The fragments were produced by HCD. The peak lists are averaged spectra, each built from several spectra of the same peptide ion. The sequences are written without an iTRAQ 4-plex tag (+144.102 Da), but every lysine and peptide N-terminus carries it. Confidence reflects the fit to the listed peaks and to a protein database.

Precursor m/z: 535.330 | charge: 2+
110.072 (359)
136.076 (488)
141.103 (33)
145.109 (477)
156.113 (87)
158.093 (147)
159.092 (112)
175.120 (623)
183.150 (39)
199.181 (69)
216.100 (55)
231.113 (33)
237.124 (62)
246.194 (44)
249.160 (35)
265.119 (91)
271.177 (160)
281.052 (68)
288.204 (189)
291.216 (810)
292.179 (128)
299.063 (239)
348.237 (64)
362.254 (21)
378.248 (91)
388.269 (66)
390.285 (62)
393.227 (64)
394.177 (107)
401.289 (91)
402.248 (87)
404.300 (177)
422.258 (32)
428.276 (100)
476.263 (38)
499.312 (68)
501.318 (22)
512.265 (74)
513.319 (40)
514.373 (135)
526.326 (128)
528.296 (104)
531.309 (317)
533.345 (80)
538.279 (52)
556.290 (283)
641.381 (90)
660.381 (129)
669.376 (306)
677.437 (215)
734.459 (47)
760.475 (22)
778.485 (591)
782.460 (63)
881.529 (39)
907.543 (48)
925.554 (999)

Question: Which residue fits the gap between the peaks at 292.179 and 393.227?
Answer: The observed gap, 101.048, agrees with the residue mass of threonine (T), 101.048.

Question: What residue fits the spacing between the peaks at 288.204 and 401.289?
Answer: Measured gap 113.085 versus residue mass 113.084: a match to leucine or isoleucine (L/I).

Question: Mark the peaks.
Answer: {"y1 +R": 175.120, "y2 +L": 288.204, "y3 +I": 401.289, "y4 +L": 514.373, "y5 +Y": 677.437, "y6 +T": 778.485, "b1 +F": 292.179, "b2 +T": 393.227, "b3 +Y": 556.290, "b4 +L": 669.376, "b5 +I": 782.460, "y1-NH3": 158.093, "y2-NH3": 271.177, "y6-H2O": 760.475, "b3-H2O": 538.279, "a3": 528.296, "a4": 641.381, "prec-H2O^2": 526.326, "internal-TY-CO": 237.124, "internal-TY": 265.119, "immonium Y": 136.076, "cleaved tag": 145.109}

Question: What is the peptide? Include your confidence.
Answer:
* FTYLILR [99%]

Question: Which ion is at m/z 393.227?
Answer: m/z 393.227 corresponds to b2, i.e. the first 2 residues (FT), charge 1+.